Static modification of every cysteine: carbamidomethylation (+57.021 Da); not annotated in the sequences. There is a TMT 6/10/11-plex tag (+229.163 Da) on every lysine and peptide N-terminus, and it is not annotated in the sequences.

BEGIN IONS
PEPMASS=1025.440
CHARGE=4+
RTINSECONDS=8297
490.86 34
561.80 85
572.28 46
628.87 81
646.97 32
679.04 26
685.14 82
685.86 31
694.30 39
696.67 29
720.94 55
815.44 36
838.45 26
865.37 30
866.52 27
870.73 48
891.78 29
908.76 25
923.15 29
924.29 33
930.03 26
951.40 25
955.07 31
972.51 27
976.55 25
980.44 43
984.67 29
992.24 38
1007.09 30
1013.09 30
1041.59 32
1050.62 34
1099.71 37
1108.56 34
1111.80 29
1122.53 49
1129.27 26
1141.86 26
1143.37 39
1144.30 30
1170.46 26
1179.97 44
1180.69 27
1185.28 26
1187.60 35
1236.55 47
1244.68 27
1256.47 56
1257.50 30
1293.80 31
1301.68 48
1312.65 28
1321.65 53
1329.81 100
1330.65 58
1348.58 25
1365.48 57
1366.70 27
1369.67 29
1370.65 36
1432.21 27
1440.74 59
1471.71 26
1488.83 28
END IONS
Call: CECPFGYILAGNECVDTDECSVGNPCGNGTCK
Certainty: secure
Other contenders: nothing close
Modified residues: only the fixed ones; Chemical formula: C161[13C]8H262N44[15N]2O60S6; Calculated mass: 4097.7398 Da; Backbone bonds with an ion: 17 of 31; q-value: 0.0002; From protein: Fibrillin-1 (FBN1, P35555)
Assigned peaks: 679.04 = b3, 694.30 = y4, 865.37 = y6, 923.15 = b5, 980.44 = b6, 1050.62 = y17^2, 1099.71 = b17-H2O^2 or y18^2, 1108.56 = b17^2, 1122.53 = y8, 1143.37 = b7, 1144.30 = b7 M+1, 1179.97 = y19^2, 1236.55 = y9, 1244.68 = y20^2, 1256.47 = b8, 1257.50 = b8 M+1, 1293.80 = y10, 1301.68 = y21^2, 1365.48 = y23^2, 1369.67 = b9, 1432.21 = b23^2, 1440.74 = b10

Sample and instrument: The sample was obtained from Homo sapiens. Digestion of the proteins employed trypsin. Fragmentation by CID; spectra measured on Orbitrap Fusion. Expect fragment mass errors of up to 0.5 m/z.